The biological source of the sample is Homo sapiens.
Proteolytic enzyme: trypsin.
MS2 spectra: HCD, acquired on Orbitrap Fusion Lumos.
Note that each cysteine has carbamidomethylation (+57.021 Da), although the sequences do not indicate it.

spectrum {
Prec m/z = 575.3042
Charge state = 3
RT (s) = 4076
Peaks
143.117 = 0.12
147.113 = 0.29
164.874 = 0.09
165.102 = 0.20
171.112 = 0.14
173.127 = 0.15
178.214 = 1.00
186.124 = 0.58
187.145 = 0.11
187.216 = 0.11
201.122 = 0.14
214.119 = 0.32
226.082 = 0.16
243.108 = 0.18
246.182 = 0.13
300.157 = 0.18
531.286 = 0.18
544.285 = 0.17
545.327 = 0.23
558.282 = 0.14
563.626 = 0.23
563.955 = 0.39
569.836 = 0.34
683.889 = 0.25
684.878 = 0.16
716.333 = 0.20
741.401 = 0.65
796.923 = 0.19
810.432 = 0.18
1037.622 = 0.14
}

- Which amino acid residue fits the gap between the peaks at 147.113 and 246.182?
  The observed gap, 99.069, agrees with the residue mass of valine (V), 99.068.

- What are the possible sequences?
  NQDDLTHK(+114.04)LADIVK
Confidence in the match: almost certain, 99%

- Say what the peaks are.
  147.113 -> y1 | 226.082 -> b2-NH3 | 243.108 -> b2 | 246.182 -> y2 | 300.157 -> int(LAD) | 545.327 -> y5 | 569.836 -> y9^2 | 683.889 -> y11^2 | 741.401 -> y12^2 | 796.923 -> y13-NH3^2 | 1037.622 -> y8

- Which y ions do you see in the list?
  y1, y2, y5, y8, y9, y11 and y12.

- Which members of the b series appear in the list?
  b2.

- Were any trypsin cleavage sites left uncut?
  No, none.